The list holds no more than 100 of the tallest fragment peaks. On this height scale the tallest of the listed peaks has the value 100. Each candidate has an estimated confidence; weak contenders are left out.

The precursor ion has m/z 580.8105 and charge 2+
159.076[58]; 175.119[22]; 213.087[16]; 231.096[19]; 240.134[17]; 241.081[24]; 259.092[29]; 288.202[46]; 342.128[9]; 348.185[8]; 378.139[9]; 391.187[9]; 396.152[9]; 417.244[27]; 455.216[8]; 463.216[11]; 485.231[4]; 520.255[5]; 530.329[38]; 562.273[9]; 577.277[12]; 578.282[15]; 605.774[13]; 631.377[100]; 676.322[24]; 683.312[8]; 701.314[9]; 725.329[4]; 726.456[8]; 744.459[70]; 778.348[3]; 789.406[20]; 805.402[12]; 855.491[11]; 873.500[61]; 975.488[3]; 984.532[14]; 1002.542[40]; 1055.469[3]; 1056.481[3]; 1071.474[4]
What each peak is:
m/z 175.119: y1
m/z 288.202: y2
m/z 417.244: y3
m/z 530.329: y4
m/z 631.377: y5
m/z 744.459: y6
m/z 873.500: y7
m/z 1002.542: y8
m/z 159.076: b2
m/z 726.456: y6-18
m/z 855.491: y7-18
m/z 984.532: y8-18
m/z 231.096: EE-28 internal
m/z 241.081: EE-18 internal
m/z 259.092: EE internal
Hits:
- SAEELTLELR: 99%
Precursor error: -1.7 ppm | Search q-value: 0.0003 | Protein match: Apolipoprotein B-100 (LOC106571178, A0A1S3M854) | Organism: Salmo salar | Precursor neutral mass: 1159.606 Da | Order not fixed by the main ion series: S1-A2

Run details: The sample under study is from Salmo salar. Sample details: material: blood plasma. Cleavage enzyme: trypsin. Instrument used: Q Exactive.